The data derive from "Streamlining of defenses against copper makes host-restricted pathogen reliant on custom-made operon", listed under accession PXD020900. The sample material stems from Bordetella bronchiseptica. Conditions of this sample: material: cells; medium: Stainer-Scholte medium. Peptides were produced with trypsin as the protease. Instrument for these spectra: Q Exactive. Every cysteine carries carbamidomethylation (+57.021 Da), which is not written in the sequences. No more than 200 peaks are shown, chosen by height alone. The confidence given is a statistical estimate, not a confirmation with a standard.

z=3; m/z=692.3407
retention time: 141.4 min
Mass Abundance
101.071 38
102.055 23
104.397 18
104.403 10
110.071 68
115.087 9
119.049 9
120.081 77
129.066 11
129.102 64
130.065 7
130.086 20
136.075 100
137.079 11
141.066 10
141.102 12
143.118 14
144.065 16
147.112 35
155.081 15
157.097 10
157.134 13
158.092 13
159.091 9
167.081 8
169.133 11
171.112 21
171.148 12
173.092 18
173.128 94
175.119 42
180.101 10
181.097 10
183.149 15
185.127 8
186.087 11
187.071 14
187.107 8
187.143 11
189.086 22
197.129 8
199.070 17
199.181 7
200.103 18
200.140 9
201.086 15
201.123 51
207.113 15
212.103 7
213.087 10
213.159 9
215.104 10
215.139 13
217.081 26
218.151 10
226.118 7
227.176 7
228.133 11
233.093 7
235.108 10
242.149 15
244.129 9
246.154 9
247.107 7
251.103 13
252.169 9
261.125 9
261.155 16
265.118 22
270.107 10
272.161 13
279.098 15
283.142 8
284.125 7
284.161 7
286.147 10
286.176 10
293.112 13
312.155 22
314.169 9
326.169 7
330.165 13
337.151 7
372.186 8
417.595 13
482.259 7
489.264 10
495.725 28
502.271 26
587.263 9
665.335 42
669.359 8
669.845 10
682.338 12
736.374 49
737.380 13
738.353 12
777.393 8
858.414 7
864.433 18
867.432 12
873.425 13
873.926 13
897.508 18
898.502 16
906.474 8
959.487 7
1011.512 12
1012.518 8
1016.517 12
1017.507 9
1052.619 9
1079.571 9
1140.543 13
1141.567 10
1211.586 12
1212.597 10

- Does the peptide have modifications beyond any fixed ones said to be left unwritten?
  No reportable modification.

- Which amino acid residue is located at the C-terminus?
  Residue: arginine (R).

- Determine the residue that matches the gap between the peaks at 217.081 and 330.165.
  The observed gap, 113.084, agrees with the residue mass of leucine or isoleucine (L/I), 113.084.

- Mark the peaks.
  136.075 imm Y, 736.374 y6, 175.119 y1, 665.335 y5, 101.071 imm Q, 502.271 y4, 217.081 b2, 102.055 imm E, 189.086 a2, 312.155 b3-H2O, 864.433 y7, 199.070 b2-H2O, 737.380 y6 isotope, 1140.543 b10, 330.165 b3, 873.425 y15++, 873.926 y15++ isotope, 158.092 y1-NH3, 1011.512 b9, 1211.586 b11, 137.079 imm Y isotope, 286.147 y2-NH3, 1212.597 b11 isotope, 1012.518 b9 isotope, 284.125 int. PAD

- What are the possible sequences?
  DTLLERPADEAQAYAQQR 99%

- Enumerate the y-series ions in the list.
  y1, y4, y5, y6, y7 and y15.

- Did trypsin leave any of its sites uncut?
  Zero.